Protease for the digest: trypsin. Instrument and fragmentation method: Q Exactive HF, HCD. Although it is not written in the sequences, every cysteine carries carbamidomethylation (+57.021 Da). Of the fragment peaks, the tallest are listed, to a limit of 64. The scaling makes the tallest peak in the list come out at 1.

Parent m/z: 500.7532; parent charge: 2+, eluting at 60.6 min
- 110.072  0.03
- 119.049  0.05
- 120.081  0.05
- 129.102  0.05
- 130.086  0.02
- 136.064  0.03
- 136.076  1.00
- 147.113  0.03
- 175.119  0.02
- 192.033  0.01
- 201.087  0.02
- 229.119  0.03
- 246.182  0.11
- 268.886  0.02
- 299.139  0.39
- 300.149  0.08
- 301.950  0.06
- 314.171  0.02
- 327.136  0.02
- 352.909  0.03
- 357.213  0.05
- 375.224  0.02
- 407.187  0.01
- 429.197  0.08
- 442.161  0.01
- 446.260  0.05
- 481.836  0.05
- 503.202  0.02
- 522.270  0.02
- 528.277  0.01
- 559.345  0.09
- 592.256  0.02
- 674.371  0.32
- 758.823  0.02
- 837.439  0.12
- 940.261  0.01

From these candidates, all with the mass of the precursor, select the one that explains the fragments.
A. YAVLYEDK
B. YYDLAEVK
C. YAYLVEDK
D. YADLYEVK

Option B, YYDLAEVK. Counting the matched b and y ions gives 2 for A, 9 for B, 2 for C and 4 for D.

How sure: 99%
Identified fragments: 147.113 -> y1, 246.182 -> y2, 375.224 -> y3, 446.260 -> y4, 559.345 -> y5, 674.371 -> y6, 837.439 -> y7, 327.136 -> b2, 442.161 -> b3, 129.102 -> y1-H2O, 130.086 -> y1-NH3, 357.213 -> y3-H2O, 299.139 -> a2, 201.087 -> internal AE, 229.119 -> internal DL, 314.171 -> internal LAE, 429.197 -> internal DLAE, 136.076 -> imm(Y)